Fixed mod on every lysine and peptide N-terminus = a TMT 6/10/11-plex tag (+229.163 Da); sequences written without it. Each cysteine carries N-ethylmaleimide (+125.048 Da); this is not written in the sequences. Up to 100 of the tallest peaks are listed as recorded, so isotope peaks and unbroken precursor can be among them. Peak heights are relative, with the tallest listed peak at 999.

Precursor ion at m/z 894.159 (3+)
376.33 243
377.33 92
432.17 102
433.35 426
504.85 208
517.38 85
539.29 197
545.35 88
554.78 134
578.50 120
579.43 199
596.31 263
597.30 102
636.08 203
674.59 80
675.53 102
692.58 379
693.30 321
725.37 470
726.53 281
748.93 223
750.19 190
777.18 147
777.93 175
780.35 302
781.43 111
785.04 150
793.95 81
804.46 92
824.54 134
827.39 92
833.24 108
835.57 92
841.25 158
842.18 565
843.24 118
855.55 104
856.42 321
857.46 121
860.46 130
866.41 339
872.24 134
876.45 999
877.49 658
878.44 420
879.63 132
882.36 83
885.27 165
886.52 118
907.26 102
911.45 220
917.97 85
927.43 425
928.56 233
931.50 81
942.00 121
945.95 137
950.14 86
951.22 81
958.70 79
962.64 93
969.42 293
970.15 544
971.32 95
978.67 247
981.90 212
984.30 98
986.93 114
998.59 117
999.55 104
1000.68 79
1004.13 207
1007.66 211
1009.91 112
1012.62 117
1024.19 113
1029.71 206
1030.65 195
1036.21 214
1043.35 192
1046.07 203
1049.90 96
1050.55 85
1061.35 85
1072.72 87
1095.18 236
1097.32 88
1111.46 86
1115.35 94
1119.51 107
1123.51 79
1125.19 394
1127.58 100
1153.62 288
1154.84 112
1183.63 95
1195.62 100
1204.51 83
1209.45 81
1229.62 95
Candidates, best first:
- DPDVTVAPVFLLGESSVEYGK (prob. 0.99)
Formula: C117[13C]8H196N24[15N]2O38 | Monoisotopic mass: 2679.4413 Da | Matched intensity: 33% | From protein: Fatty acid desaturase 3 (Fads3, Q9JJE7) | Location: 236-256 | Observed mass: 2679.455 Da
Ion assignments: 376.33 y1, 433.35 y2, 596.31 y3, 597.30 y3+i, 692.58 b11^2, 725.37 y4, 726.53 y4+i, 748.93 b12^2, 824.54 y5, 842.18 b14^2, 856.42 b6, 857.46 b6+i, 876.45 b15-H2O^2, 911.45 y6, 927.43 b7, 928.56 b7+i, 962.64 y16^2, 978.67 b17^2, 998.59 y7, 1123.51 b9, 1127.58 y8

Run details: Sample source (organism): Mus musculus. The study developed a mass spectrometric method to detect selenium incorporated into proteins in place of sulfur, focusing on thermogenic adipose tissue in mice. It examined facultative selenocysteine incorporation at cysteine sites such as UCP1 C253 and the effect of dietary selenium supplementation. Digestion: trypsin. The spectra come from LTQ Orbitrap Velos, and fragmentation was by CID. Low-resolution MS/MS; allow 0.5 m/z on fragment masses.